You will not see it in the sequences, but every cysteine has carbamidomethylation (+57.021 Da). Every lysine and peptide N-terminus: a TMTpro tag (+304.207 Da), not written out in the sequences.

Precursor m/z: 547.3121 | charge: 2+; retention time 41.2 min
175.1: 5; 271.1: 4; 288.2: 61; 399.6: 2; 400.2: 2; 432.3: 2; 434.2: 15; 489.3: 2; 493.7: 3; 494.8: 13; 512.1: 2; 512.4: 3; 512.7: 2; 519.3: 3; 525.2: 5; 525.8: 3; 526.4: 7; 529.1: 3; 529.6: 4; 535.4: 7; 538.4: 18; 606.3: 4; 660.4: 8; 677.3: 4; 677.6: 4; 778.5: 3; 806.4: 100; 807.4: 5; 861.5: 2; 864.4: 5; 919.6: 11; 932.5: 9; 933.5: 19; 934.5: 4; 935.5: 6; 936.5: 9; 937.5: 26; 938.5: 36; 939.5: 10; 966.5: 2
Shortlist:
* ETAAELR 99%
PTMs: only the fixed ones
Share of listed intensity explained: 56%
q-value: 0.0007
From protein: 5-methyltetrahydropteroyltriglutamate--homocysteine methyltransferase (metE, A0ABY3WUU0)
Residues: 45-51
Taxon: Streptomyces formicae
Peak annotations: 175.1 y_1, 288.2 y_2, 660.4 y_6, 434.2 b_1, 535.4 b_2, 606.3 b_3, 677.3 b_4, 806.4 b_5, 919.6 b_6, 400.2 y_3-NH3, 778.5 a_5, 538.4 prec-H2O(2+), 807.4 b_5 M+1

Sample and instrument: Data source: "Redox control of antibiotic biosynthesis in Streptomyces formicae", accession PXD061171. Sample origin: Streptomyces formicae. The sample: material: whole-cell biomass; medium: SFM agar; time: 5 days growth. Digested with trypsin. Precursors were fragmented using CID; instrument: Orbitrap Eclipse. Low-resolution MS/MS; allow 0.5 m/z on fragment masses.